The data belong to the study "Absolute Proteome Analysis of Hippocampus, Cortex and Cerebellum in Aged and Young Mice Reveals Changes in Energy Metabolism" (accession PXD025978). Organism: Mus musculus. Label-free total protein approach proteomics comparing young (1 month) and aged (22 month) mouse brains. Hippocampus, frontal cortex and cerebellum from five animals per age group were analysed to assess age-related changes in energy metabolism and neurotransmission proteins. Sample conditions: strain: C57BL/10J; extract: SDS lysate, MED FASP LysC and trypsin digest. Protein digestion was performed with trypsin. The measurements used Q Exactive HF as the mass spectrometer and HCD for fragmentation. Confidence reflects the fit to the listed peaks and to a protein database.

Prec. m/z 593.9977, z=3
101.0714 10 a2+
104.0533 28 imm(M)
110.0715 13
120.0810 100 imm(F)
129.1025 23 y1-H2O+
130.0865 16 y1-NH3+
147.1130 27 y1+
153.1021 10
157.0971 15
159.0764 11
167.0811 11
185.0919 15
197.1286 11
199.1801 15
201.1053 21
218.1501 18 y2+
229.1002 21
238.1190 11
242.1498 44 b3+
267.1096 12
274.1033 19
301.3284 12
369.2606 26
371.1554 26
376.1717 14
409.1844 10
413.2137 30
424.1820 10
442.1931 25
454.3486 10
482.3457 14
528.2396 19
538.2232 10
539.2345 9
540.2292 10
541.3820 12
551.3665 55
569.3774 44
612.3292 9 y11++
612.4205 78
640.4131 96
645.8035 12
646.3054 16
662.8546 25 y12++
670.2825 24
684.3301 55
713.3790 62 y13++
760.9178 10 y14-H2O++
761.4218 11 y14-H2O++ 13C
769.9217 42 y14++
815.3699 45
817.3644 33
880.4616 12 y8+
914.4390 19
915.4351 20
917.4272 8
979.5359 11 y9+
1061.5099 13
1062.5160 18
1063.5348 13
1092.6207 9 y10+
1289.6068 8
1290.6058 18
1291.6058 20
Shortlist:
- GAILTTMLVSRNFSAAK: 0.99
Formula: C78H134N22O23S
Monoisotopic mass: 1778.9713 Da
Error: -0.0 ppm
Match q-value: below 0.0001
From protein: Calcium/calmodulin-dependent protein kinase type II subunit gamma (Camk2g, Q923T9)
Residues: 302-318
Organism: Mus musculus
Neutral mass: 1778.971 Da
Stretches of unproven order: G1-I3, S10-A15